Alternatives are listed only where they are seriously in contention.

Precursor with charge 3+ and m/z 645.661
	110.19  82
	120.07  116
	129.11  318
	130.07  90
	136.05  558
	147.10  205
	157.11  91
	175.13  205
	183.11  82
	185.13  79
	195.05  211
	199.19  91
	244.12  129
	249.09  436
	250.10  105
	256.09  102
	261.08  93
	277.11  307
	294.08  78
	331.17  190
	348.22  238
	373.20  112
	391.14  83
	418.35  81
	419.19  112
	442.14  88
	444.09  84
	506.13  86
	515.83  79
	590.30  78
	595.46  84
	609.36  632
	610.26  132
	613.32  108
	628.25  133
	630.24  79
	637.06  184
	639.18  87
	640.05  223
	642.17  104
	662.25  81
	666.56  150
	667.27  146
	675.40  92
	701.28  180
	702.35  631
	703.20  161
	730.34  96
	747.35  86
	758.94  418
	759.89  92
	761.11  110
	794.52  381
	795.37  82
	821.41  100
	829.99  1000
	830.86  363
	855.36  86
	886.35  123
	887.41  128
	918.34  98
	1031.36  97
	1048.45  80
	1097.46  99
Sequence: YLAALADGGGQSIGTNDRR
P(correct): 0.99
Modified residues: none | Matched intensity: 50% | Bonds covered: 9 of 18 | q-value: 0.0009
Ions assigned:
136.05: Y immonium
157.11: y1-H2O
175.13: y1
249.09: a2
277.11: b2
331.17: y2
348.22: b3
419.19: b4
609.36: y12++ or b13++
667.27: y13++
702.35: y14++
747.35: a8
758.94: y15++
794.52: y16++
829.99: y17++
886.35: y18++
918.34: y8

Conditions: The study covers Drosophila melanogaster and Homo sapiens. Recorded for this sample: strain: S2. The proteins underwent trypsin digestion. Instrument | Orbitrap Fusion. Low-resolution MS/MS; allow 0.5 m/z on fragment masses.